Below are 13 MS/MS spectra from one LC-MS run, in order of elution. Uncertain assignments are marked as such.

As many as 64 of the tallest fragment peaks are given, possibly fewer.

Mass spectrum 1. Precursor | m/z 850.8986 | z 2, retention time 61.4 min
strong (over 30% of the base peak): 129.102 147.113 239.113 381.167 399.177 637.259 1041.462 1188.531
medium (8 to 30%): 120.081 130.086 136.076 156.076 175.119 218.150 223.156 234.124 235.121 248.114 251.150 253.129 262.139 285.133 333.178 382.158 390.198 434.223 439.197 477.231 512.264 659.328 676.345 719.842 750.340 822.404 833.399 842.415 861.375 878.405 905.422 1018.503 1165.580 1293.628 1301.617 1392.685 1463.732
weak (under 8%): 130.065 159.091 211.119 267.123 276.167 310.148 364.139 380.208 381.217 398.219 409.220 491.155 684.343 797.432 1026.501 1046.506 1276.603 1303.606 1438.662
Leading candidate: NFHIFYQLC(cam)SGADK with an M+1 precursor [0.99]
Peak identities: immonium F 120.081 | y1-H2O 129.102 | y1-NH3 130.086 | immonium Y 136.076 | y1 147.113 | internal-HI-CO 223.156 | a2 234.124 | internal-HI 251.150 | y2 262.139 | internal-FH 285.133 | y3 333.178 | b3-H2O 381.167 | b3-NH3 382.158 | y4 390.198 | internal-FHI 398.219 | b3 399.177 | internal-FYQ 439.197 | y5 477.231 | b4 512.264 | y6 637.259 | b5 659.328 | b12^2 719.842 | y7 750.340 | b6 822.404 | y8-NH3 861.375 | y8 878.405 | y9 1041.462 | b8-NH3 1046.506 | y10 1188.531 | y11 1301.617 | b12 1438.662

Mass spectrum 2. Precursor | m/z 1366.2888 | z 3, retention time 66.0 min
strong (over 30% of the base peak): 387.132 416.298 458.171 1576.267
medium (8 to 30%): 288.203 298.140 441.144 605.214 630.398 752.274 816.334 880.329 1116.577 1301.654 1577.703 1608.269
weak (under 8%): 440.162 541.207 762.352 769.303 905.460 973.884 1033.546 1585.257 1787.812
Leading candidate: C(cam)PESMFQPSFLGM(ox)ESAGIHETTYNSIMKC(cam)DVDIRK with an M+2 precursor [0.40]; alternatively C(cam)PESMFQPSFLGMESAGIHETTYNSIM(ox)KC(cam)DVDIRK with an M+2 precursor [0.20]; alternatively anything else [0.40]
Too few site-determining ions to place the modification firmly.
Peak identities (top candidate): b3 387.132 | y3 416.298 | b5 605.214 | y5 630.398 | b6 752.274 | b7 880.329 | y7 905.460 | y8 1033.546 | y28-CH4SO^2 1576.267 | y28^2 1608.269

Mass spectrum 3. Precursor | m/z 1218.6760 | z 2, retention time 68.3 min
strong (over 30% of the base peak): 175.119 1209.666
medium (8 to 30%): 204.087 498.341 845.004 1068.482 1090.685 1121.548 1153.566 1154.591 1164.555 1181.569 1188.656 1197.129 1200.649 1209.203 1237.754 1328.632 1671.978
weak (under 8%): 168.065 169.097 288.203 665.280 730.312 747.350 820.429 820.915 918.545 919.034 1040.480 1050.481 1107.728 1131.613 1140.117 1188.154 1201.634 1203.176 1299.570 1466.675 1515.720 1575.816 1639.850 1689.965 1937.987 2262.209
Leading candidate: VGNAGSNFPSHIFPSLVGRPIIR with an M+1 precursor [0.90]
Peak identities: y1 175.119 | y2 288.203 | y4 498.341 | b8-NH3 730.312 | b8 747.350 | y15^2 845.004 | y16^2 918.545 | b11-H2O 1050.481 | b11 1068.482 | y10-NH3 1090.685 | y21-NH3^2 1131.613 | y21^2 1140.117 | b12-NH3 1164.555 | b12 1181.569 | parent-NH3^2 1209.666 | y11-NH3 1237.754 | b13 1328.632 | y15-NH3 1671.978 | b19 1937.987 | y21-NH3 2262.209

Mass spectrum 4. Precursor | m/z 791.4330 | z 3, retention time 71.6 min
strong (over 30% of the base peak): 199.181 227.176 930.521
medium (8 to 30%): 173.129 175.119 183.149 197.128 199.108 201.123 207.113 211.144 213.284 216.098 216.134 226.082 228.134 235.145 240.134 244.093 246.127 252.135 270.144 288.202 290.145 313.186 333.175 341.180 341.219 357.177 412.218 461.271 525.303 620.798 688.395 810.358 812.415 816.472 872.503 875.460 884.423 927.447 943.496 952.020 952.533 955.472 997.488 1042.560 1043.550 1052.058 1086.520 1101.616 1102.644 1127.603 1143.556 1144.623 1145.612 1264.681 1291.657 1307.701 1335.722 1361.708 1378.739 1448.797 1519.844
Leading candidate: unassigned

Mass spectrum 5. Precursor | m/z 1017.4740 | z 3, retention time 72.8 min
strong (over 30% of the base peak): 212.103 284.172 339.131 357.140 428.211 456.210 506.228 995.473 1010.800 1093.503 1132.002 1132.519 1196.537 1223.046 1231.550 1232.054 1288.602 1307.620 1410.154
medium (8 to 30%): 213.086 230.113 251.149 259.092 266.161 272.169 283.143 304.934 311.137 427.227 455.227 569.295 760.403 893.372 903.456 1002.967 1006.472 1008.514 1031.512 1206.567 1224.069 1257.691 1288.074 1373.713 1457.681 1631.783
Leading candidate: QTSGVIAEEEEEDEEDLLRDEFSLHK with an M+3 precursor [0.90]
Peak identities: b2-H2O 212.103 | b2-NH3 213.086 | b2 230.113 | y2-H2O 266.161 | y2 284.172 | b4-NH3 357.140 | b5-H2O 455.227 | b5-NH3 456.210 | b6-NH3 569.295 | y6 760.403 | parent-NH3^3 1010.800 | y8 1031.512 | y20-NH3^2 1223.046 | y20^2 1231.550 | y20^2 iso1 1232.054 | y10 1257.691 | y21^2 1288.074

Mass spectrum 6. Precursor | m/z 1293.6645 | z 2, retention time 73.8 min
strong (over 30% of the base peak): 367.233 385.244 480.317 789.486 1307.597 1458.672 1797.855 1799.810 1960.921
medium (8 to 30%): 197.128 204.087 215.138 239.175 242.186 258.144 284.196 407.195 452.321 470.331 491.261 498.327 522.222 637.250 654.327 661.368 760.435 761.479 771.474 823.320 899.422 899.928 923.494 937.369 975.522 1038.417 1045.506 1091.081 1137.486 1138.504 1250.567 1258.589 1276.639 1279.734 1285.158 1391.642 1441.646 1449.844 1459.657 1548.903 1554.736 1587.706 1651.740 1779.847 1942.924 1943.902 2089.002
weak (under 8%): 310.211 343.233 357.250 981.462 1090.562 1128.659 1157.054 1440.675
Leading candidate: none found

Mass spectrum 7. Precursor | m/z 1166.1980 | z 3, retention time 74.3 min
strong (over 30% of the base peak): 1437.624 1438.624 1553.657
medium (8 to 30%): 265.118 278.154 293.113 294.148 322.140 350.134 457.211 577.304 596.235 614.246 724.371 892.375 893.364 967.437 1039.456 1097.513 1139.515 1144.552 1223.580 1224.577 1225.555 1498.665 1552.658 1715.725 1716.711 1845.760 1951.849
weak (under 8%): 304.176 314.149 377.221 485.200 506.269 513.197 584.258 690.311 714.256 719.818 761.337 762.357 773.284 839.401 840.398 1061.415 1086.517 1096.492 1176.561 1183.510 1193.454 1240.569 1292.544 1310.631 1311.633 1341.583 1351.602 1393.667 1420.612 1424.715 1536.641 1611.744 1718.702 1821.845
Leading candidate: FRC(cam)PEAMFQPSFLGM(ox)ESAGIHETTYN(deam)SIMK [0.55]; alternatively FRC(cam)PEAMFQPSFLGMESAGIHETTYN(deam)SIM(ox)K [0.20]; alternatively FRC(cam)PEAMFQPSFLGMESAGIHETTYNSIM(ox)K with an M+1 precursor [0.10]; alternatively anything else [0.15]
Peak identities (top candidate): y2 278.154 | b2 304.176 | b9^2 584.258 | b5 690.311 | b6 761.337 | y7-H2O 839.401 | b7 892.375 | b8 1039.456 | y10 1224.577 | b11 1351.602 | b12 1498.665 | b27^2 1553.657 | b13 1611.744 | y17-CH4SO 1821.845

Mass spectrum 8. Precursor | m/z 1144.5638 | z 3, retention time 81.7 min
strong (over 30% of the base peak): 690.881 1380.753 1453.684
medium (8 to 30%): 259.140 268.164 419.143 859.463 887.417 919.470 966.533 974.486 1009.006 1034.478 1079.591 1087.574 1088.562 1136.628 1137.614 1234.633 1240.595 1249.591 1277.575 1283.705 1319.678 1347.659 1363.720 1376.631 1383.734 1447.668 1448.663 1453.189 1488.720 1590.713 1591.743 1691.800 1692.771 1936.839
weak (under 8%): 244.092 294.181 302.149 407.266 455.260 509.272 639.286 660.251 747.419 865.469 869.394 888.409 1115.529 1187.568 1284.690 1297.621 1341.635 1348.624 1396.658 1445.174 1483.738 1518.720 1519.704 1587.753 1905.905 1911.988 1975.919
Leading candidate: EADSDAAKVFNEVAASTDDIPFGITTNKDLFK with an M+2 precursor [0.99]
Peak identities: internal-NE 244.092 | y2 294.181 | internal-PFG 302.149 | y3 407.266 | internal-STDD 419.143 | b12^2 639.286 | b7 660.251 | y12^2 690.881 | y13^2 747.419 | y7 865.469 | b9-H2O 869.394 | b9 887.417 | y8 966.533 | b10 1034.478 | y9 1079.591 | y10 1136.628 | b12 1277.575 | y11 1283.705 | y12-NH3 1363.720 | b13 1376.631 | y12 1380.753 | b14 1447.668 | b14 iso1 1448.663 | b15 1518.720 | b16-H2O 1587.753 | y17 1911.988 | b19 1936.839

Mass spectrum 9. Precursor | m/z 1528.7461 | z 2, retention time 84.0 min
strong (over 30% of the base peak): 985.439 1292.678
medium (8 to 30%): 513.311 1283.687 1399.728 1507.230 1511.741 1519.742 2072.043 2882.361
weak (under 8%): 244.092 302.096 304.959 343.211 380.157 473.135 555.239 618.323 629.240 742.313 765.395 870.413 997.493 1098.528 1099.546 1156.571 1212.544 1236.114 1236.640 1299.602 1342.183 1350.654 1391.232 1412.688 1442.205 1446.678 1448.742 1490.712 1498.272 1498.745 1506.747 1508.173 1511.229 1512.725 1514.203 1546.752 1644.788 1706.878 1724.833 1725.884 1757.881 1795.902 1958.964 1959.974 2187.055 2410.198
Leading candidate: C(pyrocam)DVDIRKDLYANVVLSGGTTMFSGIADR [0.75]; alternatively anything else [0.25]
Peak identities: b4 473.135 | internal-DIRK 513.311 | y6 618.323 | b6 742.313 | y7 765.395 | b7 870.413 | b8 985.439 | y9 997.493 | b9 1098.528 | y12 1212.544 | y24-H2O^2 1283.687 | y24^2 1292.678 | y13 1299.602 | y26-NH3^2 1391.232 | y26^2 1399.728 | y14 1412.688 | b12 1446.678 | y27-NH3^2 1448.742 | y15 1511.741 | parent-H2O^2 1519.742 | b14 1644.788 | y17-H2O 1706.878 | y17 1724.833 | b15 1757.881 | y18 1795.902 | b18 1958.964 | b18 iso1 1959.974 | y20 2072.043 | y21 2187.055 | b27 2882.361

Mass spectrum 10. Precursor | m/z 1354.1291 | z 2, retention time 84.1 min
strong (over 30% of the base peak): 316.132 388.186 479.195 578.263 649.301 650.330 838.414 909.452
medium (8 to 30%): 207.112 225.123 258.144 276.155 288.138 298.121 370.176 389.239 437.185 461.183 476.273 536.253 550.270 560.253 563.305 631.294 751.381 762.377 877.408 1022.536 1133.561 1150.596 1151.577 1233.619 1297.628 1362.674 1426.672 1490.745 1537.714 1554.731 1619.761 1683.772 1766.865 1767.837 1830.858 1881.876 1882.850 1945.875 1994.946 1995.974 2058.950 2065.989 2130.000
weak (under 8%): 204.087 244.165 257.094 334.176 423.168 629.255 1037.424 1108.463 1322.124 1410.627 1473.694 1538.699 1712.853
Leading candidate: (ac)-LC(cam)YVALDFEQEM(ox)QIASTSSSLEK [0.85]; alternatively anything else [0.15]
Peak identities: y2-H2O 258.144 | y2 276.155 | a2 288.138 | b2-H2O 298.121 | b2 316.132 | internal-YVA 334.176 | y3 389.239 | internal-C(cam)YV 423.168 | b3-H2O 461.183 | y4 476.273 | b3 479.195 | a4 550.270 | b4-H2O 560.253 | y5 563.305 | b4 578.263 | b5-H2O 631.294 | b5 649.301 | y6 650.330 | y7 751.381 | b6 762.377 | y8 838.414 | b7 877.408 | y9 909.452 | y10 1022.536 | y11-NH3 1133.561 | y11 1150.596 | y12 1297.628 | parent-CH4SO^2 1322.124 | y13-CH4SO 1362.674 | b11 1410.627 | y13 1426.672 | y14-NH3 1537.714 | y14 1554.731 | y15 1683.772 | y17-CH4SO 1881.876 | y17 1945.875 | y18-CH4SO 1994.946 | y18 2058.950 | y19-CH4SO 2065.989 | y19 2130.000

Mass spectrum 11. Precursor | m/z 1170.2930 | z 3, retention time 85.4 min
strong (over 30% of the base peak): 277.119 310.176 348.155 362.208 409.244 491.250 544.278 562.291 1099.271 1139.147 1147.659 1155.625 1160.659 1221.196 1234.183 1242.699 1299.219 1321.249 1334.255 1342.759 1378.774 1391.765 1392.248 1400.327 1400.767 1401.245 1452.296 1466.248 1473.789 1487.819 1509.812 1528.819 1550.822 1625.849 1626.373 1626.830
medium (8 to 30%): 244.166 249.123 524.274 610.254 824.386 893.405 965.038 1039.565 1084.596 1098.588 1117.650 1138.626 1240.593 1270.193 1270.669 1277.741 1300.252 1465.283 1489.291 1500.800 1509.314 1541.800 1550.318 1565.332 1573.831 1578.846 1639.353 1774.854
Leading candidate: unknown

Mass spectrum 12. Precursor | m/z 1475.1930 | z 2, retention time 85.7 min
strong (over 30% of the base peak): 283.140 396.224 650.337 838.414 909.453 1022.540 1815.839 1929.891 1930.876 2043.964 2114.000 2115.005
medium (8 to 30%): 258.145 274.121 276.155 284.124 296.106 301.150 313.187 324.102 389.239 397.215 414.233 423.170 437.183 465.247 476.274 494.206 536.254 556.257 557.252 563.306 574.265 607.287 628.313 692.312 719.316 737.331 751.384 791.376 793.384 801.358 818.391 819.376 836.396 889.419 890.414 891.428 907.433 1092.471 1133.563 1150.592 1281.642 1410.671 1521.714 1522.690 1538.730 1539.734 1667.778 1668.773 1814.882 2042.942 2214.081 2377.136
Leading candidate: EK(carb)LC(cam)YVALDFEQEMQIASTSSSLEK [0.90]
Peak identities: y2-H2O 258.145 | internal-LC(cam) 274.121 | y2 276.155 | b2-H2O 283.140 | b2-NH3 284.124 | internal-C(cam)Y-CO 296.106 | b2 301.150 | internal-QIA 313.187 | internal-C(cam)Y 324.102 | y3 389.239 | b3-H2O 396.224 | b3-NH3 397.215 | b3 414.233 | internal-C(cam)YV 423.170 | internal-LC(cam)Y 437.183 | y4 476.274 | internal-C(cam)YVA 494.206 | internal-LC(cam)YV 536.254 | b4-H2O 556.257 | y5 563.306 | b4 574.265 | y6 650.337 | b5-H2O 719.316 | b5 737.331 | y7 751.384 | b6-H2O 818.391 | b6-NH3 819.376 | b6 836.396 | y8 838.414 | b7-H2O 889.419 | b7-NH3 890.414 | y9-H2O 891.428 | b7 907.433 | y9 909.453 | y10 1022.540 | y11-NH3 1133.563 | y11 1150.592 | y12 1281.642 | y13 1410.671 | b12-H2O 1521.714 | b12-NH3 1522.690 | y14 1538.730 | b12 1539.734 | y15 1667.778 | b13 1668.773 | y17 1929.891 | y18 2042.942 | y19 2114.000 | y19 iso1 2115.005

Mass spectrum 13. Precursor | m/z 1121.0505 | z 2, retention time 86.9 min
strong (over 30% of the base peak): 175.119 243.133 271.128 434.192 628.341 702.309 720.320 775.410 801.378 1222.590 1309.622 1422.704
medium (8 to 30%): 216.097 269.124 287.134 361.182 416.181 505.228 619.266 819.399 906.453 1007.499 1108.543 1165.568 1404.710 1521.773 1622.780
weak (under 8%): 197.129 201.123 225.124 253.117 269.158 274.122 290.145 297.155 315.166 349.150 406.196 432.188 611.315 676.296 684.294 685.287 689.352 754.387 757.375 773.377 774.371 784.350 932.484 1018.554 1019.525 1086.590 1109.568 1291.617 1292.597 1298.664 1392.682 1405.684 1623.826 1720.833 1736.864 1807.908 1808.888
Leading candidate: (ac)-DLYANTVLSGGTTMFPGIADR [0.85]; alternatively anything else [0.15]
Peak identities: y1 175.119 | internal-TV 201.123 | internal-NT 216.097 | a2 243.133 | b2-H2O 253.117 | internal-ANT-H2O 269.124 | b2 271.128 | internal-ANT 287.134 | y2 290.145 | internal-NTV-H2O 297.155 | internal-NTV 315.166 | internal-YAN 349.150 | y3 361.182 | a3 406.196 | b3-H2O 416.181 | b3 434.192 | b4 505.228 | y6-NH3 611.315 | b5 619.266 | y6 628.341 | b6-H2O 702.309 | b6 720.320 | y7 775.410 | b7-H2O 801.378 | y8 906.453 | y9 1007.499 | y10 1108.543 | y11 1165.568 | y12 1222.590 | y13-H2O 1291.617 | y13-NH3 1292.597 | y13 1309.622 | y14-NH3 1405.684 | y14 1422.704 | y15 1521.773 | y17 1736.864 | y18 1807.908

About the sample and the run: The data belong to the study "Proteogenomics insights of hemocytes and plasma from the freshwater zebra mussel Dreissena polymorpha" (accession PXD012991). Species of origin: Dreissena polymorpha. Proteins were cut into peptides with trypsin. Measured on Q Exactive.